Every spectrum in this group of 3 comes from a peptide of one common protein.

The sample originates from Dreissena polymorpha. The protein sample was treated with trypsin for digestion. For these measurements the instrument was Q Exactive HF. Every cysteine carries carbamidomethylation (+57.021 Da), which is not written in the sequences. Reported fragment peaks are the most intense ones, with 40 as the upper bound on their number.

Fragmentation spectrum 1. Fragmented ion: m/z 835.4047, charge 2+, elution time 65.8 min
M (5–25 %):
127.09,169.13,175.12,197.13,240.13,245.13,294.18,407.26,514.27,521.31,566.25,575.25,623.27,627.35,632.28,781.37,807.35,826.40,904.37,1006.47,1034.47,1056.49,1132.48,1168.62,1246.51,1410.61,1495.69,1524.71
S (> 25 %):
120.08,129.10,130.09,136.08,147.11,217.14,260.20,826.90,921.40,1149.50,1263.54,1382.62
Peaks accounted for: 147.11 = y1 +K | 260.20 = y2 +L | 407.26 = y3 +F | 521.31 = y4 +N | 807.35 = b6 | 921.40 = b7 +N | 1034.47 = b8 +I | 1149.50 = b9 +D | 575.25 = b9(2+) | 1263.54 = b10 +N | 632.28 = b10(2+) | 1410.61 = b11 +F | 129.10 = y1-18 | 130.09 = y1-17 | 1524.71 = y12-17 | 904.37 = b7-17 | 1132.48 = b9-17 | 566.25 = b9-18(2+) | 1246.51 = b10-17 | 623.27 = b10-18(2+) | 1006.47 = a8 | 1382.62 = a11 | 826.40 = prec-18(2+) | 826.90 = prec-17(2+) | 120.08 = imm F
Rank 1: QFRDMENIDNFLK
Probability correct: 99%
Also possible: n/a

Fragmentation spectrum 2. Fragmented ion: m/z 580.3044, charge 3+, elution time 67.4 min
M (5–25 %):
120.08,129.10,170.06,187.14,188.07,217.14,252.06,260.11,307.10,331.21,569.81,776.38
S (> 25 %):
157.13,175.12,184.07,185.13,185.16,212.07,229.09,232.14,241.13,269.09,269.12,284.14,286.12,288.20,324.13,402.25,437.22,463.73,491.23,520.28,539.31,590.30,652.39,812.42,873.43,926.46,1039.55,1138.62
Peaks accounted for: 175.12 = y1 +R | 232.14 = y2 +G | 331.21 = y3 +V | 402.25 = y4 +A | 539.31 = y5 +H | 652.39 = y6 +I | 812.42 = y7 +C | 926.46 = y8 +N | 463.73 = y8(2+) | 1039.55 = y9 +L | 520.28 = y9(2+) | 1138.62 = y10 +V | 569.81 = y10(2+) | 229.09 = b2 +NN | 286.12 = b3 +G | 212.07 = b2-17 | 269.09 = b3-17 | 157.13 = int. AI-28 | 185.13 = int. AI | 260.11 = int. GMA
Rank 1: NNGMAIVLNCIHAVGR
Probability correct: 90%
Also possible: n/a

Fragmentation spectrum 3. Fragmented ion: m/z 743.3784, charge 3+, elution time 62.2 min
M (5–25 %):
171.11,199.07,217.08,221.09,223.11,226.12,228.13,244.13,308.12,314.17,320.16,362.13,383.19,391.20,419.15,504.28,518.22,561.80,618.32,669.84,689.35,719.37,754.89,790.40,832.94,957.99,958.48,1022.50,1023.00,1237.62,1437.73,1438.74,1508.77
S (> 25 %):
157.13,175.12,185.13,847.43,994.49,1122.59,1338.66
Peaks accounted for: 175.12 = y1 +R | 391.20 = y3 +TD | 504.28 = y4 +L | 618.32 = y5 +N | 689.35 = y6 +A | 790.40 = y7 +T | 847.43 = y8 +G | 994.49 = y9 +F | 1122.59 = y10 +K | 561.80 = y10(2+) | 1237.62 = y11 +D | 1338.66 = y12 +T | 669.84 = y12(2+) | 1437.73 = y13 +V | 719.37 = y13(2+) | 1508.77 = y14 +A | 754.89 = y14(2+) | 832.94 = y16(2+) +GV | 957.99 = y18(2+) +SY | 1022.50 = y19(2+) +E | 185.13 = b2 +AI | 314.17 = b3 +E | 244.13 = y4-17(2+) | 383.19 = b4-18 | 157.13 = a2 | 171.11 = int. VA | 199.07 = int. ES-18 | 217.08 = int. ES | 221.09 = int. YG | 228.13 = int. NL | 308.12 = int. SYG | 320.16 = int. YGV | 958.48 = y18(2+)+i | 1023.00 = y19(2+)+i | 1438.74 = y13+i
Rank 1: AIESYGVAVTDKFGTANLTDR
Probability correct: 99%
Also possible: n/a

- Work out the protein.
  Transgelin (DPMN_103316, A0A9D4H5V8).

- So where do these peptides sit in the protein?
  QFRDMENIDNFLK (92-104), AIESYGVAVTDKFGTANLTDR (105-125), NNGMAIVLNCIHAVGR (126-141).

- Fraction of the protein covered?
  50 of 202 residues (25%).